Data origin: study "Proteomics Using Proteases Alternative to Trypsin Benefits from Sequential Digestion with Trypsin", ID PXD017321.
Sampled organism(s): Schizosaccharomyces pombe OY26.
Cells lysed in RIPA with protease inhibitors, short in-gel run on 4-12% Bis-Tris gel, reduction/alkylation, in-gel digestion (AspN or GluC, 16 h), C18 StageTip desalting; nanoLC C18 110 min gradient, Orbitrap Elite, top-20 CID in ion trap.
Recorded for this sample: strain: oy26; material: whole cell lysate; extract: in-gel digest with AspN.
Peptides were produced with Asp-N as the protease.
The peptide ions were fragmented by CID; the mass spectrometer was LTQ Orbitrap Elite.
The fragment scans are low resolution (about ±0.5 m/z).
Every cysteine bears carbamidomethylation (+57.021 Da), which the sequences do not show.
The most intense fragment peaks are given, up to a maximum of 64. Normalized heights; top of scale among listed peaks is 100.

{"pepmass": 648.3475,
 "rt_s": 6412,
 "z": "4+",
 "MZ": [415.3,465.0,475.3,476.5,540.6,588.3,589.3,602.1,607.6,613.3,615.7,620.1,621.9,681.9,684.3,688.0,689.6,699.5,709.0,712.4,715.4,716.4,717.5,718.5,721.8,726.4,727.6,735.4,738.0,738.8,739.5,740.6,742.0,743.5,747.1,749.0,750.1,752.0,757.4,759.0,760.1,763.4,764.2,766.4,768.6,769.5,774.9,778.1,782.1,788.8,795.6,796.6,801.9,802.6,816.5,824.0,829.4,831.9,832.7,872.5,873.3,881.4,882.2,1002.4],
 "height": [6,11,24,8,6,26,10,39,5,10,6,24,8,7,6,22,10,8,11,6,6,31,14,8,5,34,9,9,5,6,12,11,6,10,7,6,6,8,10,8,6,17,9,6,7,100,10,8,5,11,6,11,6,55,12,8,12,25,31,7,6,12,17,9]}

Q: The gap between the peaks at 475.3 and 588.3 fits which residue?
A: The gap amounts to 113.0; the matching residue is leucine or isoleucine (L/I) at residue mass 113.1.

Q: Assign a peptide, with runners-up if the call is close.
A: DAVEDSVKRLGTYIDVLQIHRY (prob. 99%)

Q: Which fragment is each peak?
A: {"y7++": 465.0, "y3": 475.3, "y3 iso1": 476.5, "y4": 588.3, "y4 iso1": 589.3, "y17+++": 688.0, "b13-H2O++": 709.0, "y5 or b7": 716.4, "y18+++": 726.4, "y12++": 739.5, "b20+++": 752.0, "y19+++": 769.5, "b14++": 774.9, "y6": 829.4, "b15++": 831.9, "b16++": 881.4, "b18++": 1002.4}

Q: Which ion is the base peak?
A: m/z 769.5 represents y19+++, namely the last 19 residues (EDSVKRLGTYIDVLQIHRY), charge 3+.

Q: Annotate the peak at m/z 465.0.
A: The identity of the m/z 465.0 peak is y7++: the last 7 residues (VLQIHRY), charge 2+.